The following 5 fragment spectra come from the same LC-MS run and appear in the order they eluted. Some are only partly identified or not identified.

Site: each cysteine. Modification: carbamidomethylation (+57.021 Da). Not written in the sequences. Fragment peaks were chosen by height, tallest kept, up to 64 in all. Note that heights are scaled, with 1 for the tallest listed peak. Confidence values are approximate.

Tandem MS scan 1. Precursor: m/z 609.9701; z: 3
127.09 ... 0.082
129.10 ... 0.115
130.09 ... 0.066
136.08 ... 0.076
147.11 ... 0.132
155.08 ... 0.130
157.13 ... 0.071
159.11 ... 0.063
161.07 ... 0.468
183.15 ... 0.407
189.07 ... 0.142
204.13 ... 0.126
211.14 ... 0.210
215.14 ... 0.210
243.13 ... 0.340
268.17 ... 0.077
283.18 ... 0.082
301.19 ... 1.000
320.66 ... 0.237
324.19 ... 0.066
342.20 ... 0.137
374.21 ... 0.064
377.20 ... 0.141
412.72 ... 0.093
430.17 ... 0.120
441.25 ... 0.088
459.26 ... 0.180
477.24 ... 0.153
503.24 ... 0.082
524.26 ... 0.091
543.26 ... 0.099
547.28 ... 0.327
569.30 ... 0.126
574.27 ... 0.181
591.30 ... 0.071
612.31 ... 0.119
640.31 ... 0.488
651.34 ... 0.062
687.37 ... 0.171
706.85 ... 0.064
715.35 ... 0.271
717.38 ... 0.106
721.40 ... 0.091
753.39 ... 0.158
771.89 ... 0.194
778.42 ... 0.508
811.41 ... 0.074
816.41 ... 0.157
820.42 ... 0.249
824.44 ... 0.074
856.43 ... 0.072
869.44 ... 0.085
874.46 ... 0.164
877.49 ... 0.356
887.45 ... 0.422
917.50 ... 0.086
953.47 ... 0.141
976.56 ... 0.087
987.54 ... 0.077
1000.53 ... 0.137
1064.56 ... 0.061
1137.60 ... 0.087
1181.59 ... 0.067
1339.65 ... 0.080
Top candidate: M[+15.9949]KSPTSPTGFGQLDAFK (60%)
Precursor neutral mass: 1826.888 Da
Annotated peaks:
127.09 ... 0.082 <?>
129.10 ... 0.115 <y1-H2O>
130.09 ... 0.066 <y1-NH3>
136.08 ... 0.076 <?>
147.11 ... 0.132 <y1>
155.08 ... 0.130 <?>
157.13 ... 0.071 <?>
159.11 ... 0.063 <?>
161.07 ... 0.468 <?>
183.15 ... 0.407 <?>
189.07 ... 0.142 <?>
204.13 ... 0.126 <?>
211.14 ... 0.210 <?>
215.14 ... 0.210 <?>
243.13 ... 0.340 <?>
268.17 ... 0.077 <?>
283.18 ... 0.082 <?>
301.19 ... 1.000 <?>
320.66 ... 0.237 <?>
324.19 ... 0.066 <?>
342.20 ... 0.137 <?>
374.21 ... 0.064 <?>
377.20 ... 0.141 <?>
412.72 ... 0.093 <?>
430.17 ... 0.120 <?>
441.25 ... 0.088 <?>
459.26 ... 0.180 <?>
477.24 ... 0.153 <?>
503.24 ... 0.082 <?>
524.26 ... 0.091 <?>
543.26 ... 0.099 <b5-H2O>
547.28 ... 0.327 <?>
569.30 ... 0.126 <?>
574.27 ... 0.181 <?>
591.30 ... 0.071 <?>
612.31 ... 0.119 <?>
640.31 ... 0.488 <?>
651.34 ... 0.062 <?>
687.37 ... 0.171 <?>
706.85 ... 0.064 <?>
715.35 ... 0.271 <?>
717.38 ... 0.106 <?>
721.40 ... 0.091 <y6>
753.39 ... 0.158 <?>
771.89 ... 0.194 <?>
778.42 ... 0.508 <y7>
811.41 ... 0.074 <?>
816.41 ... 0.157 <?>
820.42 ... 0.249 <?>
824.44 ... 0.074 <?>
856.43 ... 0.072 <?>
869.44 ... 0.085 <?>
874.46 ... 0.164 <?>
877.49 ... 0.356 <?>
887.45 ... 0.422 <?>
917.50 ... 0.086 <?>
953.47 ... 0.141 <?>
976.56 ... 0.087 <?>
987.54 ... 0.077 <?>
1000.53 ... 0.137 <?>
1064.56 ... 0.061 <?>
1137.60 ... 0.087 <?>
1181.59 ... 0.067 <?>
1339.65 ... 0.080 <?>

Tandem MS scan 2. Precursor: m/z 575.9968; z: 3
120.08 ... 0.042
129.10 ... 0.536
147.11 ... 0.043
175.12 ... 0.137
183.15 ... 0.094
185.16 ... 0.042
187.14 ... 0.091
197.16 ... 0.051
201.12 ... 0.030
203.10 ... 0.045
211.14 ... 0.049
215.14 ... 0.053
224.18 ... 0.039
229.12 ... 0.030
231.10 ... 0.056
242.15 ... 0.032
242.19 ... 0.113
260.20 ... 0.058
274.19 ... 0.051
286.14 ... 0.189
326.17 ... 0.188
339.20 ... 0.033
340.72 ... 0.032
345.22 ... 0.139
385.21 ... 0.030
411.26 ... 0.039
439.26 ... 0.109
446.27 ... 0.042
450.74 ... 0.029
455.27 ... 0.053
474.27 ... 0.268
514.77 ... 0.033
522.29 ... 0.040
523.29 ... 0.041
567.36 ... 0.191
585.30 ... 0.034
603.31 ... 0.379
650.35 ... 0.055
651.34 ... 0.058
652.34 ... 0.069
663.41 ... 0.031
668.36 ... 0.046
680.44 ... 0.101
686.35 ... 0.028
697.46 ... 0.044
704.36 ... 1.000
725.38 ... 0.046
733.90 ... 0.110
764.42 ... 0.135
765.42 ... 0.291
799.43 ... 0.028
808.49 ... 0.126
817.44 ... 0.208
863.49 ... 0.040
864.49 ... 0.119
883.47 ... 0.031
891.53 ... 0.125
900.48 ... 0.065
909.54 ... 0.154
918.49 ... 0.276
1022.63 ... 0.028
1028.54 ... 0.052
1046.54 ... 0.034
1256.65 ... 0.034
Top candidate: KLPLDLQTLTEEAVR (99%)
From protein: Glycine--tRNA ligase beta subunit (glyS, Q7MB99)
Precursor neutral mass: 1724.969 Da
Order taken from the database: K1-L2, P3-L6
Annotated peaks:
120.08 ... 0.042 <?>
129.10 ... 0.536 <?>
147.11 ... 0.043 <?>
175.12 ... 0.137 <y1>
183.15 ... 0.094 <internal-LP-CO>
185.16 ... 0.042 <?>
187.14 ... 0.091 <internal-TL-CO>
197.16 ... 0.051 <?>
201.12 ... 0.030 <internal-LD-CO>
203.10 ... 0.045 <internal-TE-CO>
211.14 ... 0.049 <internal-LP>
215.14 ... 0.053 <internal-TL>
224.18 ... 0.039 <b2-H2O>
229.12 ... 0.030 <internal-LD>
231.10 ... 0.056 <internal-TE>
242.15 ... 0.032 <internal-LQ>
242.19 ... 0.113 <b2>
260.20 ... 0.058 <?>
274.19 ... 0.051 <y2>
286.14 ... 0.189 <?>
326.17 ... 0.188 <internal-PLD>
339.20 ... 0.033 <?>
340.72 ... 0.032 <b6++>
345.22 ... 0.139 <y3>
385.21 ... 0.030 <?>
411.26 ... 0.039 <?>
439.26 ... 0.109 <internal-LPLD>
446.27 ... 0.042 <b8-H2O++>
450.74 ... 0.029 <y8-H2O++>
455.27 ... 0.053 <b8++>
474.27 ... 0.268 <y4>
514.77 ... 0.033 <y9-H2O++>
522.29 ... 0.040 <?>
523.29 ... 0.041 <?>
567.36 ... 0.191 <?>
585.30 ... 0.034 <y5-H2O>
603.31 ... 0.379 <y5>
650.35 ... 0.055 <?>
651.34 ... 0.058 <?>
652.34 ... 0.069 <?>
663.41 ... 0.031 <b6-NH3>
668.36 ... 0.046 <internal-PLDLQT>
680.44 ... 0.101 <b6>
686.35 ... 0.028 <y6-H2O>
697.46 ... 0.044 <?>
704.36 ... 1.000 <y6>
725.38 ... 0.046 <?>
733.90 ... 0.110 <y13-H2O++>
764.42 ... 0.135 <?>
765.42 ... 0.291 <?>
799.43 ... 0.028 <?>
808.49 ... 0.126 <b7>
817.44 ... 0.208 <y7>
863.49 ... 0.040 <?>
864.49 ... 0.119 <?>
883.47 ... 0.031 <?>
891.53 ... 0.125 <b8-H2O>
900.48 ... 0.065 <y8-H2O>
909.54 ... 0.154 <b8>
918.49 ... 0.276 <y8>
1022.63 ... 0.028 <b9>
1028.54 ... 0.052 <y9-H2O>
1046.54 ... 0.034 <y9>
1256.65 ... 0.034 <y11-H2O>
Apparently also in the isolation window: GDLVLEFDLK (2+), giving y1 at 147.11 | y2 at 260.20 | b3 at 286.14 | b4 at 385.21 | y4 at 522.29 | y5 at 651.34 | y6 at 764.42 | y7 at 863.49

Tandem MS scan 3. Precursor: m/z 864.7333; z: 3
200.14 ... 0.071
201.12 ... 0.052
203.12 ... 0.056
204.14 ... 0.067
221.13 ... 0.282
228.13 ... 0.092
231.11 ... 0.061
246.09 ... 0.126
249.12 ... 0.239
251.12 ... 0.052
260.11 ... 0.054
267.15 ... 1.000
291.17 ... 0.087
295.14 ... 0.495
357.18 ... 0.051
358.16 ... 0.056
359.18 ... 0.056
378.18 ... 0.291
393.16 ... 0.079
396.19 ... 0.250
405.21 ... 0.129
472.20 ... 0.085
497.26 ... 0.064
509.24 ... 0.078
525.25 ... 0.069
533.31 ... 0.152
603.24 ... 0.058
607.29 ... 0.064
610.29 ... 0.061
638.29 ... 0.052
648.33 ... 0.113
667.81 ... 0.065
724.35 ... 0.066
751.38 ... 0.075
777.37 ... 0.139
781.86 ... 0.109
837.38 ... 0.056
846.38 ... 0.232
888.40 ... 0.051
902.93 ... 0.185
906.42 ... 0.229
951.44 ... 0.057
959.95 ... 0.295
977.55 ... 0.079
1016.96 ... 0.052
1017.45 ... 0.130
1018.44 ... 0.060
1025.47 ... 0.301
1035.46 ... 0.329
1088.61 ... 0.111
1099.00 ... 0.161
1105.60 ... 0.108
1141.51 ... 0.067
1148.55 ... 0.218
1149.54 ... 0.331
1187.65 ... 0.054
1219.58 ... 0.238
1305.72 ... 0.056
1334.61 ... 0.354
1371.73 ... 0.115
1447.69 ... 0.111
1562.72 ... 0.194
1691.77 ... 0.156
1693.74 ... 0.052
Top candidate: FFTFMNLEDIDALEEEDKNSGK (99%)
From protein: Tyrosine--tRNA ligase 1 (tyrS1, Q7N3W6)
Precursor neutral mass: 2591.178 Da
Order taken from the database: G21-K22
Annotated peaks:
200.14 ... 0.071 <internal-NL-CO>
201.12 ... 0.052 <?>
203.12 ... 0.056 <?>
204.14 ... 0.067 <y2>
221.13 ... 0.282 <internal-FT-CO>
228.13 ... 0.092 <internal-NL>
231.11 ... 0.061 <internal-FT-H2O>
246.09 ... 0.126 <internal-MN>
249.12 ... 0.239 <internal-FT>
251.12 ... 0.052 <?>
260.11 ... 0.054 <?>
267.15 ... 1.000 <?>
291.17 ... 0.087 <y3>
295.14 ... 0.495 <b2>
357.18 ... 0.051 <internal-NLE>
358.16 ... 0.056 <internal-LED>
359.18 ... 0.056 <internal-MNL>
378.18 ... 0.291 <b3-H2O>
393.16 ... 0.079 <internal-FMN>
396.19 ... 0.250 <b3>
405.21 ... 0.129 <y4>
472.20 ... 0.085 <internal-NLED>
497.26 ... 0.064 <?>
509.24 ... 0.078 <?>
525.25 ... 0.069 <b4-H2O>
533.31 ... 0.152 <y5>
603.24 ... 0.058 <?>
607.29 ... 0.064 <?>
610.29 ... 0.061 <y11++>
638.29 ... 0.052 <?>
648.33 ... 0.113 <y6>
667.81 ... 0.065 <y12++>
724.35 ... 0.066 <y13++>
751.38 ... 0.075 <?>
777.37 ... 0.139 <y7>
781.86 ... 0.109 <y14++>
837.38 ... 0.056 <y15-H2O++>
846.38 ... 0.232 <y15++>
888.40 ... 0.051 <y8-H2O>
902.93 ... 0.185 <y16++>
906.42 ... 0.229 <y8>
951.44 ... 0.057 <y17-NH3++>
959.95 ... 0.295 <y17++>
977.55 ... 0.079 <?>
1016.96 ... 0.052 <y18-NH3++>
1017.45 ... 0.130 <y9-H2O>
1018.44 ... 0.060 <y9-NH3>
1025.47 ... 0.301 <y18++>
1035.46 ... 0.329 <y9>
1088.61 ... 0.111 <?>
1099.00 ... 0.161 <y19++>
1105.60 ... 0.108 <?>
1141.51 ... 0.067 <?>
1148.55 ... 0.218 <y10>
1149.54 ... 0.331 <y20++>
1187.65 ... 0.054 <?>
1219.58 ... 0.238 <y11>
1305.72 ... 0.056 <?>
1334.61 ... 0.354 <y12>
1371.73 ... 0.115 <?>
1447.69 ... 0.111 <y13>
1562.72 ... 0.194 <y14>
1691.77 ... 0.156 <y15>
1693.74 ... 0.052 <?>
Apparently also in the isolation window: MGAYSIQLLLEGYGGR (2+), giving b3 at 260.11 | y5 at 509.24 | y6 at 638.29 | y7 at 751.38 | y9 at 977.55 | y10 at 1105.60 | y12 at 1305.72

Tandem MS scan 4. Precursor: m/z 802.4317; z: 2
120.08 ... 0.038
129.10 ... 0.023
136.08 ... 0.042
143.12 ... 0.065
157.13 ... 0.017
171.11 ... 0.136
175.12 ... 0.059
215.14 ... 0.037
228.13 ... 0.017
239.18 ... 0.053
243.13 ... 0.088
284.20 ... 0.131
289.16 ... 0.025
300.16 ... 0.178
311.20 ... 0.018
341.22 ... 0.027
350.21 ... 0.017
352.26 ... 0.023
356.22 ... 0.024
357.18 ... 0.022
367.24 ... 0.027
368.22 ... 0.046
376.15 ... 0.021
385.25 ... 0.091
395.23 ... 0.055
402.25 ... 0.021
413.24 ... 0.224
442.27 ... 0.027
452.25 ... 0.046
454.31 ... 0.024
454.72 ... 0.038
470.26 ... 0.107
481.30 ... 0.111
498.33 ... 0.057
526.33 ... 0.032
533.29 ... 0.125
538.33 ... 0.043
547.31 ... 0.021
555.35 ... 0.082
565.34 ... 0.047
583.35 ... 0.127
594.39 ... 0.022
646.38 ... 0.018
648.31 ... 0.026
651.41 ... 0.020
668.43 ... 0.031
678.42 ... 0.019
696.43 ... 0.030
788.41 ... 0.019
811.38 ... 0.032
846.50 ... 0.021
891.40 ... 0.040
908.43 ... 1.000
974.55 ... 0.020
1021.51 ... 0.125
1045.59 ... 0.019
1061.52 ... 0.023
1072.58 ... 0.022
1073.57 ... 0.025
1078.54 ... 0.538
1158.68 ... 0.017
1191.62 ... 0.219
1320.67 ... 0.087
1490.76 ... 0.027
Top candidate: IGLELGLPYDMLNR (99%)
From protein: GMP synthase [glutamine-hydrolyzing] (guaA, Q7N3K4)
Precursor neutral mass: 1602.849 Da
Order taken from the database: none
Annotated peaks:
120.08 ... 0.038 <?>
129.10 ... 0.023 <?>
136.08 ... 0.042 <immonium Y>
143.12 ... 0.065 <a2>
157.13 ... 0.017 <?>
171.11 ... 0.136 <b2>
175.12 ... 0.059 <y1>
215.14 ... 0.037 <internal-LE-CO>
228.13 ... 0.017 <internal-LN>
239.18 ... 0.053 <?>
243.13 ... 0.088 <internal-LE>
284.20 ... 0.131 <b3>
289.16 ... 0.025 <y2>
300.16 ... 0.178 <internal-GLE>
311.20 ... 0.018 <?>
341.22 ... 0.027 <?>
350.21 ... 0.017 <?>
352.26 ... 0.023 <?>
356.22 ... 0.024 <internal-LEL>
357.18 ... 0.022 <?>
367.24 ... 0.027 <?>
368.22 ... 0.046 <?>
376.15 ... 0.021 <internal-PYD>
385.25 ... 0.091 <a4>
395.23 ... 0.055 <b4-H2O>
402.25 ... 0.021 <y3>
413.24 ... 0.224 <b4>
442.27 ... 0.027 <?>
452.25 ... 0.046 <?>
454.31 ... 0.024 <?>
454.72 ... 0.038 <y7++>
470.26 ... 0.107 <?>
481.30 ... 0.111 <?>
498.33 ... 0.057 <a5>
526.33 ... 0.032 <b5>
533.29 ... 0.125 <y4>
538.33 ... 0.043 <?>
547.31 ... 0.021 <?>
555.35 ... 0.082 <a6>
565.34 ... 0.047 <b6-H2O>
583.35 ... 0.127 <b6>
594.39 ... 0.022 <?>
646.38 ... 0.018 <?>
648.31 ... 0.026 <y5>
651.41 ... 0.020 <?>
668.43 ... 0.031 <a7>
678.42 ... 0.019 <b7-H2O>
696.43 ... 0.030 <b7>
788.41 ... 0.019 <?>
811.38 ... 0.032 <y6>
846.50 ... 0.021 <?>
891.40 ... 0.040 <y7-NH3>
908.43 ... 1.000 <y7>
974.55 ... 0.020 <?>
1021.51 ... 0.125 <y8>
1045.59 ... 0.019 <?>
1061.52 ... 0.023 <y9-NH3>
1072.58 ... 0.022 <?>
1073.57 ... 0.025 <?>
1078.54 ... 0.538 <y9>
1158.68 ... 0.017 <?>
1191.62 ... 0.219 <y10>
1320.67 ... 0.087 <y11>
1490.76 ... 0.027 <y13>

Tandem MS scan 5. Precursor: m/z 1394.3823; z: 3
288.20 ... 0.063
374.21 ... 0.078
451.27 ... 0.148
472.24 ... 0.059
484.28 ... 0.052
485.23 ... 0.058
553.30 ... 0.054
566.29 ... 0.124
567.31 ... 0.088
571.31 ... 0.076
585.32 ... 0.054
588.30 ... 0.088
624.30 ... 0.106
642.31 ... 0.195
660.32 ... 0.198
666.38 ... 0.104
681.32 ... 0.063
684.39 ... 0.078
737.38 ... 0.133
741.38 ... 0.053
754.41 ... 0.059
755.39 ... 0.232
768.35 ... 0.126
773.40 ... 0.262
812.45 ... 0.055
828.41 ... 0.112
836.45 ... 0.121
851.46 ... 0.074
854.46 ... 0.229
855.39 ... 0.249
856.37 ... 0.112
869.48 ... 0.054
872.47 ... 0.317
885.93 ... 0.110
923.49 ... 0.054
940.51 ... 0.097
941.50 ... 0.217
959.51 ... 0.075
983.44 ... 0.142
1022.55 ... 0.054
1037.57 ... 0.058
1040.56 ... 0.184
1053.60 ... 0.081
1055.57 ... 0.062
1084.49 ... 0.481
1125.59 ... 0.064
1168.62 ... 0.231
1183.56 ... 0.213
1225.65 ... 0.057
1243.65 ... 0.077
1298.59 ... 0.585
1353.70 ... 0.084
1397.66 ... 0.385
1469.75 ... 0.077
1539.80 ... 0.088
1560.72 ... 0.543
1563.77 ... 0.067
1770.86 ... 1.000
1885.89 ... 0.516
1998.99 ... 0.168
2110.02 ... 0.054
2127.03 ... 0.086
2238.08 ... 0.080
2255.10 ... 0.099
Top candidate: STITEGALVSVGQPTALTTVQQLDPIYVDVTQSSDDYLR (99%)
From protein: Efflux RND transporter periplasmic adaptor subunit (GPY51_11165, A0A6L9JMP3)
Precursor neutral mass: 4180.125 Da
Order taken from the database: S1-A7, V11-Q13, P14-V20, P25-I26, L38-R39
Annotated peaks:
288.20 ... 0.063 <y2>
374.21 ... 0.078 <internal-PIY>
451.27 ... 0.148 <y3>
472.24 ... 0.059 <?>
484.28 ... 0.052 <internal-PTALT>
485.23 ... 0.058 <internal-QQLD>
553.30 ... 0.054 <?>
566.29 ... 0.124 <y4>
567.31 ... 0.088 <?>
571.31 ... 0.076 <?>
585.32 ... 0.054 <internal-PTALTT>
588.30 ... 0.088 <internal-PIYVD>
624.30 ... 0.106 <?>
642.31 ... 0.195 <b7-H2O>
660.32 ... 0.198 <b7>
666.38 ... 0.104 <?>
681.32 ... 0.063 <y5>
684.39 ... 0.078 <?>
737.38 ... 0.133 <?>
741.38 ... 0.053 <?>
754.41 ... 0.059 <?>
755.39 ... 0.232 <b8-H2O>
768.35 ... 0.126 <y6>
773.40 ... 0.262 <b8>
812.45 ... 0.055 <?>
828.41 ... 0.112 <?>
836.45 ... 0.121 <?>
851.46 ... 0.074 <?>
854.46 ... 0.229 <b9-H2O>
855.39 ... 0.249 <y7>
856.37 ... 0.112 <?>
869.48 ... 0.054 <?>
872.47 ... 0.317 <b9>
885.93 ... 0.110 <y15++>
923.49 ... 0.054 <?>
940.51 ... 0.097 <?>
941.50 ... 0.217 <b10-H2O>
959.51 ... 0.075 <b10>
983.44 ... 0.142 <y8>
1022.55 ... 0.054 <?>
1037.57 ... 0.058 <?>
1040.56 ... 0.184 <b11-H2O>
1053.60 ... 0.081 <?>
1055.57 ... 0.062 <?>
1084.49 ... 0.481 <y9>
1125.59 ... 0.064 <?>
1168.62 ... 0.231 <?>
1183.56 ... 0.213 <y10>
1225.65 ... 0.057 <b13-H2O>
1243.65 ... 0.077 <b13>
1298.59 ... 0.585 <y11>
1353.70 ... 0.084 <?>
1397.66 ... 0.385 <y12>
1469.75 ... 0.077 <y26++>
1539.80 ... 0.088 <?>
1560.72 ... 0.543 <y13>
1563.77 ... 0.067 <?>
1770.86 ... 1.000 <y15>
1885.89 ... 0.516 <y16>
1998.99 ... 0.168 <y17>
2110.02 ... 0.054 <y18-NH3>
2127.03 ... 0.086 <y18>
2238.08 ... 0.080 <y19-NH3>
2255.10 ... 0.099 <y19>

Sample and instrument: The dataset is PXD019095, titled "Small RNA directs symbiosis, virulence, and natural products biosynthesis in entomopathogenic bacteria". Taxonomy: Photorhabdus laumondii. Cleaved with trypsin. Acquisition instrument: Q Exactive.